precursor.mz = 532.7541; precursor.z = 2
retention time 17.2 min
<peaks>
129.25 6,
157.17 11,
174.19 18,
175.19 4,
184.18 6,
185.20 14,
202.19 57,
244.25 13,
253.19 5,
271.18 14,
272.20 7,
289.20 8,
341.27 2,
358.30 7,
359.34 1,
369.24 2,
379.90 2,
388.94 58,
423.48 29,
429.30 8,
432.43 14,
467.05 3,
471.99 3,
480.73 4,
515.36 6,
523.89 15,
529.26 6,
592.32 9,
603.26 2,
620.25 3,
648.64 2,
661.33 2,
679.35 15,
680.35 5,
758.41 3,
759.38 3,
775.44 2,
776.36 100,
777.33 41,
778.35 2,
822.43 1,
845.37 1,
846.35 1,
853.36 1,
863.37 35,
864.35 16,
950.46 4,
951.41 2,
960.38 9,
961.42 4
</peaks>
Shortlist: {"NSSPSYANPK": "near certain, 99%"}
Intensity explained: 87%
Backbone bonds with an ion: 8 of 9
Protein: Raftlin-2 (Rftn2, Q8CHX7)
Position in protein: 226-235
Fragment assignments:
<peaks>
129.25 6 <y1-H2O+>,
157.17 11 <?>,
174.19 18 <a2+>,
175.19 4 <?>,
184.18 6 <b2-H2O+>,
185.20 14 <b2-NH3+>,
202.19 57 <b2+>,
244.25 13 <y2+>,
253.19 5 <?>,
271.18 14 <b3-H2O+>,
272.20 7 <?>,
289.20 8 <b3+>,
341.27 2 <y3-NH3+>,
358.30 7 <y3+>,
359.34 1 <y3+ 13C>,
369.24 2 <b4-NH3+>,
379.90 2 <y7-H2O++>,
388.94 58 <y7++>,
423.48 29 <y8-H2O++>,
429.30 8 <y4+>,
432.43 14 <y8++>,
467.05 3 <?>,
471.99 3 <?>,
480.73 4 <?>,
515.36 6 <?>,
523.89 15 <parent-H2O++>,
529.26 6 <?>,
592.32 9 <y5+>,
603.26 2 <?>,
620.25 3 <?>,
648.64 2 <?>,
661.33 2 <y6-H2O+>,
679.35 15 <y6+>,
680.35 5 <y6+ 13C>,
758.41 3 <y7-H2O+>,
759.38 3 <y7-NH3+>,
775.44 2 <?>,
776.36 100 <y7+>,
777.33 41 <y7+ 13C>,
778.35 2 <?>,
822.43 1 <?>,
845.37 1 <?>,
846.35 1 <?>,
853.36 1 <?>,
863.37 35 <y8+>,
864.35 16 <y8+ 13C>,
950.46 4 <y9+>,
951.41 2 <y9+ 13C>,
960.38 9 <?>,
961.42 4 <?>
</peaks>

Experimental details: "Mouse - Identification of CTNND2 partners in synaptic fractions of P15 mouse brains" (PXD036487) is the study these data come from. The sample was obtained from Mus musculus. The study seeks binding partners of the synaptic protein CTNND2 (delta-catenin) in developing synapses. Synaptic membrane fractions from postnatal day 15 mouse brains were immunoprecipitated with an anti-CTNND2 antibody or control rabbit IgG, and the bound proteins were identified by LC-MS/MS. Sample details: strain: Swiss; material: brain synaptic membrane fraction; time: postnatal day 15. Digestion was done with trypsin. Mass spectrometer Orbitrap Fusion, fragmentation HCD. Low-resolution MS/MS; allow 0.5 m/z on fragment masses.